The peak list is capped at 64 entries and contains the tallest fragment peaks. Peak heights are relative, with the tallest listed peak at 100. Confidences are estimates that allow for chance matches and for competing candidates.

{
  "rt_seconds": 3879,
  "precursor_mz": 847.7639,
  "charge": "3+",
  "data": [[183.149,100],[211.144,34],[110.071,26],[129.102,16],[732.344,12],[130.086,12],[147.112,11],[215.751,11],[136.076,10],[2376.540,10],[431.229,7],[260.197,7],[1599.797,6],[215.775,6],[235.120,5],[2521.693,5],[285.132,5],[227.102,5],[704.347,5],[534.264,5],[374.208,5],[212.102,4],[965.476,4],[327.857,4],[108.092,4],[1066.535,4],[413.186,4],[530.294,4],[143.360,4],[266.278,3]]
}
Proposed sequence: PIYGVQFHPEVAHTEYGNEILK, 90%
Modifications: none; Elemental formula: C118H173N29O34; Error: -0.0 ppm; Share of listed intensity explained: 79%; Backbone bonds with an ion: 9 of 21; Protein's organism: Methanocaldococcus jannaschii; Precursor neutral mass: 2540.270 Da; Order not shown by the fragments: P1-I2, Q6-H8, P9-H13, E15-I20
Peak assignments: y1 (147.112) | y2 (260.197) | y8 (965.476) | y9 (1066.535) | y14 (1599.797) | b2 (211.144) | b3 (374.208) | b4 (431.229) | b5 (530.294) | y1-H2O (129.102) | y1-NH3 (130.086) | a2 (183.149) | PE internal (227.102) | HP internal (235.120) | FH internal (285.132) | PEVAH internal (534.264) | immonium H (110.071) | immonium Y (136.076)

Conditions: The biological source of the sample is Methanocaldococcus jannaschii. Experimental condition: material: purified recombinant glutamine amidotransferase, in-gel tryptic peptides; genotype: D110N substitution. Cleaved with trypsin. Acquisition instrument: Q Exactive HF.